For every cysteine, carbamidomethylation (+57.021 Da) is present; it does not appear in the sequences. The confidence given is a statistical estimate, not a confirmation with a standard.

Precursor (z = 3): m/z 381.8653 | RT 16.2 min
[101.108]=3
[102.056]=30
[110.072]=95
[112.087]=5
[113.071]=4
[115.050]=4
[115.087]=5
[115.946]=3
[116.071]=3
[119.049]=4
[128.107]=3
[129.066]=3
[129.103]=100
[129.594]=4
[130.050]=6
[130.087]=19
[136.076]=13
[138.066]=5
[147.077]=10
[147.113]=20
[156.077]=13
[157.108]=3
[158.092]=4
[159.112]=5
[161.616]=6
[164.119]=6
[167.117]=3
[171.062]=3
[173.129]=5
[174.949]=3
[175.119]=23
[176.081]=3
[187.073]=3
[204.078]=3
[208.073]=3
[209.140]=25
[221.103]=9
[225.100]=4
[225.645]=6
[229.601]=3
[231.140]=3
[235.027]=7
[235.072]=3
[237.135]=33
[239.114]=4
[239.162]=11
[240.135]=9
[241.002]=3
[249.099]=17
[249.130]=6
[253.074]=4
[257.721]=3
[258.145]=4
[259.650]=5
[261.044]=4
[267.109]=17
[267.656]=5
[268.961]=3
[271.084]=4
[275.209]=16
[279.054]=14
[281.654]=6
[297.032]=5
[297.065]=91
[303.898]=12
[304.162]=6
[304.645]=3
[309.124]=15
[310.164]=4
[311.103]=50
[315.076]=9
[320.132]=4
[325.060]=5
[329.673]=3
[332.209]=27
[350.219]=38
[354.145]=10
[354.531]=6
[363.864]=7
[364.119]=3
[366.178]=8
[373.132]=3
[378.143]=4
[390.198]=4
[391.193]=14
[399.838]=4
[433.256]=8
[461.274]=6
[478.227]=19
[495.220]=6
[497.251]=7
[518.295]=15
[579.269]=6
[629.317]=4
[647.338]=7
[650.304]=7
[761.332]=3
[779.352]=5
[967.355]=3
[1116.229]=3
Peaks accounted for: y(1) +K = 147.113, y(2) +K = 275.209, y(4) +GE = 461.274, y(4) 2+ = 231.140, y(5) +G = 518.295, y(5) 2+ = 259.650, y(6) +E = 647.338, b(2) +HV = 237.135, b(3) +I = 350.219, b(4) +M(ox) = 497.251, b(4) 2+ = 249.130, y(1)-H2O = 129.103, y(1)-NH3 = 130.087, y(2)-NH3 2+ = 129.594, b(3)-H2O = 332.209, b(4)-CH4SO = 433.256, b(5)-H2O 2+ = 304.645, a(2) = 209.140, imm. K = 101.108, imm. E = 102.056, imm. H = 110.072
Top hit: HVIM(ox)EGGEKK
ID confidence: almost certain, 99%
PTMs: oxidation on M4 | Precursor error: -1.2 ppm | Intensity explained: 43% | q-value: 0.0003 | Precursor neutral mass: 1142.574 Da | Residues the ladder does not order: H1-V2, G7-E8

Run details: Taxon: Arabidopsis thaliana. Sample details: genotype: FER-GFP transgenic; treatment: FER-GFP pull-down. Proteins were digested with trypsin. Instrument and fragmentation method: Q Exactive Plus, HCD.